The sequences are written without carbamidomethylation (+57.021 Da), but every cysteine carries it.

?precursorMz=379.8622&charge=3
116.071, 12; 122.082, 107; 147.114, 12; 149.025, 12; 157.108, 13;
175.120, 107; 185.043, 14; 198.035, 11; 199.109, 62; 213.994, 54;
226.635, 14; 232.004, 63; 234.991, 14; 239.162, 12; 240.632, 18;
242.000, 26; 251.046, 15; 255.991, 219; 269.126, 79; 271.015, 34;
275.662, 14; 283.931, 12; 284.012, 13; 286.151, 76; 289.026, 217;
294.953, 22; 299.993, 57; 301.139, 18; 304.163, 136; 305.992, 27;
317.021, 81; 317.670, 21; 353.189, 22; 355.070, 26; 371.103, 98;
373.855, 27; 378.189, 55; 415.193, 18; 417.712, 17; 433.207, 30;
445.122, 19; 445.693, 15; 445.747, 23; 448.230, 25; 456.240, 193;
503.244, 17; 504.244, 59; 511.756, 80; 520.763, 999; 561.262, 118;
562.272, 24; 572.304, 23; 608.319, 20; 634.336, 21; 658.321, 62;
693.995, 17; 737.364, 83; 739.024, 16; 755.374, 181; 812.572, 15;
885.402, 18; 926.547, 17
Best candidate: PERPPGAEER - 0.99
Cleavages seen: 9 of 9
Source protein: Protein HEXIM1 (HEXIM1, O94992)
Position in protein: 30-39
Taxon: Homo sapiens
Precursor neutral mass: 1136.565 Da
Residues whose order the peaks leave open: none
Fragment assignments:
y9++ 520.763
y8++ 456.240
y7 755.374
y2 304.163
y5 561.262
y1 175.120
y7-H2O 737.364
y9-H2O++ 511.756
y2-H2O 286.151
a2 199.109
y6 658.321
y4 504.244
y7++ 378.189
y3 433.207
precursor-H2O+++ 373.855
b7++ 353.189
b6++ 317.670
b6 634.336
b4++ 240.632
y3-H2O 415.193
b8++ 417.712
y1-H2O 157.108

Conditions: The sample comes from Homo sapiens. For these spectra the fragmentation method was HCD.